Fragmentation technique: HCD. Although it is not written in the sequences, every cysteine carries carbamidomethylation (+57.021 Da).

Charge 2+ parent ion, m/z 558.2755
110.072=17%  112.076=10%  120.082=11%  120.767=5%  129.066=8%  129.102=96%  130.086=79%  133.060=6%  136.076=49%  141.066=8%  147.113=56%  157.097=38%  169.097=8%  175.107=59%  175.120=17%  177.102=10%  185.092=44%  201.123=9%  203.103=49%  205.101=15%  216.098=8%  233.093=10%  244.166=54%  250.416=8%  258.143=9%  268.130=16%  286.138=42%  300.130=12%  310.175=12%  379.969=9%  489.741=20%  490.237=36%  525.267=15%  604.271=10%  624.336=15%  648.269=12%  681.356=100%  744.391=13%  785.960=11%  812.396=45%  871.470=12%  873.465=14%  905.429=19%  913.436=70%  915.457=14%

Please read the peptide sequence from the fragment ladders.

The precursor at m/z 558.2755, charge 2+, has a neutral mass of 1114.536 Da.

y ions read from the C-terminal end; the starting point is water plus a proton (19.018):
y1 147.113: +128.095 = K
y2 310.175: +163.062 = Y
y4 525.267: +215.092 = possibly N + T, or Q + S
y5 624.336: +99.069 = V
y6 681.356: +57.020 = G
y7 812.396: +131.040 = M
y8 913.436: +101.040 = T
From the last y ion to the whole peptide (MH+): 202.11 = a mass that would fit T + T

Reading, N- to C-terminus: (202.11 Da)TMGV(215.092 Da)YK (unresolved stretches are given as masses).

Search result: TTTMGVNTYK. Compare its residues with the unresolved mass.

202.11 Da is TT, whose residues add up to 202.095.
215.092 Da is NT, whose residues add up to 215.091.
The whole peptide comes to 1114.533 Da, against 1114.536 measured.

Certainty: 99%
Matched peaks: y1-H2O+ 129.102 | y1-NH3+ 130.086 | imm. Y 136.076 | y1+ 147.113 | internal GV 157.097 | a2+ 175.107 | b2-H2O+ 185.092 | b2+ 203.103 | internal TM-CO 205.101 | internal NT 216.098 | internal TM 233.093 | b3-H2O+ 286.138 | y2+ 310.175 | y4+ 525.267 | y5+ 624.336 | y6+ 681.356 | y7+ 812.396 | y8+ 913.436